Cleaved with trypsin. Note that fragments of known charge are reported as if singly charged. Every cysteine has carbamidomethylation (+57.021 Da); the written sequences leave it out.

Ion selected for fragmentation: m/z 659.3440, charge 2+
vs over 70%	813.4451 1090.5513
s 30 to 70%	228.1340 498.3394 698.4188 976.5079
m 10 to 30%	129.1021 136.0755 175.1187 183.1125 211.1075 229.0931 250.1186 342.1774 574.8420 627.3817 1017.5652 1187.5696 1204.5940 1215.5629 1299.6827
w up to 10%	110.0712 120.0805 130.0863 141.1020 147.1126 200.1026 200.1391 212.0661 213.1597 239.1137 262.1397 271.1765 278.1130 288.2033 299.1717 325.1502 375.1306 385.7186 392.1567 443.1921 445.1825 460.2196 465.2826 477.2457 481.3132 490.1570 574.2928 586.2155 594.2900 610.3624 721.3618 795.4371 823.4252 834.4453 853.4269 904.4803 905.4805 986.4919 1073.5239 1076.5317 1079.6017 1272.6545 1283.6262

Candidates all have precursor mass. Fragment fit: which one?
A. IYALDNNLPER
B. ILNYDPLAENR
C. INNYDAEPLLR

Candidate C: INNYDAEPLLR. Matched fragment ions of the b and y series: 2 for A, 2 for B and 11 for C.

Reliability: firm
Annotated peaks: 813.4451 = y7; 1090.5513 = y9; 498.3394 = y4; 698.4188 = y6; 976.5079 = y8; 228.1340 = b2; 627.3817 = y5; 342.1774 = b3; 1204.5940 = y10; 229.0931 = int. NN; 175.1187 = y1; 1187.5696 = y10-NH3; 250.1186 = int. NY-CO; 211.1075 = b2-NH3; 136.0755 = immonium Y; 1073.5239 = y9-NH3; 271.1765 = y2-NH3; 325.1502 = b3-NH3; 200.1391 = a2; 481.3132 = y4-NH3; 278.1130 = int. NY; 392.1567 = int. NNY; 288.2033 = y2; 795.4371 = y7-H2O; 594.2900 = y10-NH3(2+)